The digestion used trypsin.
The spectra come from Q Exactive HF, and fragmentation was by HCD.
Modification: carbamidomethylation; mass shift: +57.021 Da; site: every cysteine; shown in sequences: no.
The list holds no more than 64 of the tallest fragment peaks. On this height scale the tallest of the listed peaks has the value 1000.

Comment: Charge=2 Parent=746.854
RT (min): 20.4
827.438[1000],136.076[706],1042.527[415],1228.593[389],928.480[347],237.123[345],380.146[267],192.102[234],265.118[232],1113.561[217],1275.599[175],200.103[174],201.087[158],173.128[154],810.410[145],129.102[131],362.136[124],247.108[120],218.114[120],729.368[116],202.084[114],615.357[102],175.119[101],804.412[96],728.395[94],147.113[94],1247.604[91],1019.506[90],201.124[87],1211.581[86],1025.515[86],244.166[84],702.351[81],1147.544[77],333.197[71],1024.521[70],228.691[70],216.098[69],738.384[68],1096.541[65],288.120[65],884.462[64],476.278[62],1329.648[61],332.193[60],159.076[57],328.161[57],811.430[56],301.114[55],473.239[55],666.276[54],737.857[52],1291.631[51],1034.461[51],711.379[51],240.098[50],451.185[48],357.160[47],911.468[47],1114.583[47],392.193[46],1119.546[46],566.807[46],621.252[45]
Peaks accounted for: y2 = 218.11, y5 = 615.36, y7 = 827.44, y8 = 928.48, y9 = 1042.53, y10 = 1113.56, y11 = 1228.59, y12 = 1329.65, b2 = 265.12, b3 = 380.15, b4 = 451.19, b6 = 666.28, b9 = 1034.46, b10 = 1147.54, b11 = 1275.60, y2-H2O = 200.10, y2-NH3 = 201.09, y3-H2O = 328.16, y7-NH3 = 810.41, y8-NH3 = 911.47, y9-H2O = 1024.52, y9-NH3 = 1025.52, y10-NH3 = 1096.54, y11-NH3 = 1211.58, b2-H2O = 247.11, b3-H2O = 362.14, a2 = 237.12, a10 = 1119.55, a11 = 1247.60, precursor-H2O++ = 737.86, int NT = 216.10, int TDA = 288.12, int DAN = 301.11, imm(Y) = 136.08
Suggested sequence: YTDANTPDRLQQA, 99%
Modifications: none | Theoretical neutral mass: 1491.6954 Da | Share of listed intensity explained: 72% | Cleavages seen: 10 of 12